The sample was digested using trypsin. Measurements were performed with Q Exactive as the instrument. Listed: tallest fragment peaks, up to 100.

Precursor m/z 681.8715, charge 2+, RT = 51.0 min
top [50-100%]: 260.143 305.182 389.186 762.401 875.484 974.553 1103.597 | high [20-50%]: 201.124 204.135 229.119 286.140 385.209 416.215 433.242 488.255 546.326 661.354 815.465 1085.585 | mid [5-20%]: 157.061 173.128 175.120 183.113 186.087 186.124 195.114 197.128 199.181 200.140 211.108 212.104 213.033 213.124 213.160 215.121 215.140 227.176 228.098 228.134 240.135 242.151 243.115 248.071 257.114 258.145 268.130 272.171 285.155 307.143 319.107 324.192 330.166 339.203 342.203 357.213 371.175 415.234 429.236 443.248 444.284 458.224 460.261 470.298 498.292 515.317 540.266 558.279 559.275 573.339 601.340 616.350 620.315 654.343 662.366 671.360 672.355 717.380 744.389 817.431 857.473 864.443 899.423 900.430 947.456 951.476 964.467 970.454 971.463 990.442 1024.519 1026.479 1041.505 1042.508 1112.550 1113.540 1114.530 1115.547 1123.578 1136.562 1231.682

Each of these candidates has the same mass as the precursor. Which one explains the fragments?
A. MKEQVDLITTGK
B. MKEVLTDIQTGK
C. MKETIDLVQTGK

Answer: B, MKEVLTDIQTGK.

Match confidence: confident, 99%
Peak identities:
ion	m/z
y(2)-H2O	186.124
LT-H2O internal	197.128
EV-CO internal	201.124
y(2)	204.135
EV-H2O internal	211.108
VL internal	213.160
LT internal	215.140
EV internal	229.119
KE-H2O internal	240.135
IQ internal	242.151
b(2)-NH3	243.115
KE internal	258.145
b(2)	260.143
y(3)	305.182
EVL-H2O internal	324.192
LTD internal	330.166
KEV-H2O internal	339.203
EVL internal	342.203
KEV internal	357.213
b(3)-H2O	371.175
b(3)	389.186
y(4)-H2O	415.234
y(4)-NH3	416.215
VLTD internal	429.236
y(4)	433.242
EVLT internal	443.248
TDIQ internal	458.224
a(4)	460.261
KEVL internal	470.298
b(4)	488.255
y(5)	546.326
b(5)	601.340
y(11)²⁺	616.350
y(6)	661.354
y(7)-H2O	744.389
y(7)	762.401
y(8)-H2O	857.473
y(8)	875.484
y(9)	974.553
y(10)-H2O	1085.585
y(10)	1103.597
y(11)	1231.682